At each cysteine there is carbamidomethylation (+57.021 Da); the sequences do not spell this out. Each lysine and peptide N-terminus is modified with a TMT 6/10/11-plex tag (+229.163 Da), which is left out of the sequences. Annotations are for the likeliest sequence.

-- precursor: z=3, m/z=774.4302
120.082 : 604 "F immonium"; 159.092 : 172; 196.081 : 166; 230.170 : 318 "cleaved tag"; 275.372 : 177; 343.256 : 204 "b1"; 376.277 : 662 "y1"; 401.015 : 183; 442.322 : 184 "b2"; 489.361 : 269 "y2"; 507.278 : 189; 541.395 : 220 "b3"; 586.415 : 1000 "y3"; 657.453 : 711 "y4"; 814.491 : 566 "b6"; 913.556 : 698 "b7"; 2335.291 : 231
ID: LVVTDGVFSMDGDVAPLK
Confidence: 99%
Mods: only the fixed ones
Molecular formula: C99[13C]8H175N21[15N]2O31S
Error: -2.9 ppm
Explained intensity: 83%
Cleavages seen: 9 of 17
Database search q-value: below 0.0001
Source protein: 2-amino-3-ketobutyrate coenzyme A ligase, mitochondrial (gcat, Q6NWC4)
Precursor neutral mass: 2320.269 Da
Order taken from the database: T4-G6, F8-V14

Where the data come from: The sample comes from Danio rerio. Zebrafish were exposed for 21 days to the aromatase inhibitor fadrozole at 0, 0.1, 1 and 10 µg/L in a fish short-term reproduction assay to link aromatase inhibition with reproductive effects. Liver and gonad proteomes of each sex were quantified by TMT-6plex, with the dose groups and replicates pooled into one multiplexed run per tissue. The sample: material: testis; time: 21 days exposure. Digestion enzyme: trypsin. Tandem mass spectra were obtained on Q Exactive.